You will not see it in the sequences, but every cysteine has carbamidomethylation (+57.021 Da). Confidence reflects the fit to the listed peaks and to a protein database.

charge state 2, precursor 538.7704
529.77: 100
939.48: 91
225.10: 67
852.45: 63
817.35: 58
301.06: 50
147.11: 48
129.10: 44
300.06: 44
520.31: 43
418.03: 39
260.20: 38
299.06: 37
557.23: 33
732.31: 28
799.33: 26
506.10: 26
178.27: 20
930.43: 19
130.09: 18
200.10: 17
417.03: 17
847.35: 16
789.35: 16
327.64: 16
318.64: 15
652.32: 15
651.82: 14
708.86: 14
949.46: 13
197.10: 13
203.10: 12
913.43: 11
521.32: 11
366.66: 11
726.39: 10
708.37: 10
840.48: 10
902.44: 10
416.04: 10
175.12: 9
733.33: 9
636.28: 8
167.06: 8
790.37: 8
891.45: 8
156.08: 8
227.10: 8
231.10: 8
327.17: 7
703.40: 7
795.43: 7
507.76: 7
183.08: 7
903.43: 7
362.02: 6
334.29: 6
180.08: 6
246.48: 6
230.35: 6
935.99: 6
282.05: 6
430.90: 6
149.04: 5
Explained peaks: 147.11 = y1 | 260.20 = y2 | 520.31 = y4 | 795.43 = y7 | 852.45 = y8 | 939.48 = y9 | 225.10 = b2 | 557.23 = b6 | 327.64 = b7++ | 817.35 = b8 | 930.43 = b9 | 129.10 = y1-H2O | 130.09 = y1-NH3 | 636.28 = b7-H2O | 318.64 = b7-H2O++ | 799.33 = b8-H2O | 197.10 = a2 | 789.35 = a8 | 529.77 = p-H2O++
Proposed sequence: HSGSTSPYLK
Estimated probability: 0.99
Modified residues: none | Chemical formula: C47H73N13O16 | Calculated monoisotopic mass: 1075.5298 Da | Mass error: -3.3 ppm | Backbone bonds with an ion: 7 of 9 | Neutral mass: 1075.526 Da

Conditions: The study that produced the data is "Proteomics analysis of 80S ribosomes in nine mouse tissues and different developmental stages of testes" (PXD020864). Material from Mus musculus was analysed. Sample conditions: material: testis; time: 4 weeks postnatal; extract: 80S ribosome (monosome) proteins. Digestion protease: trypsin. Acquisition details: instrument Orbitrap Fusion Lumos, fragmentation HCD.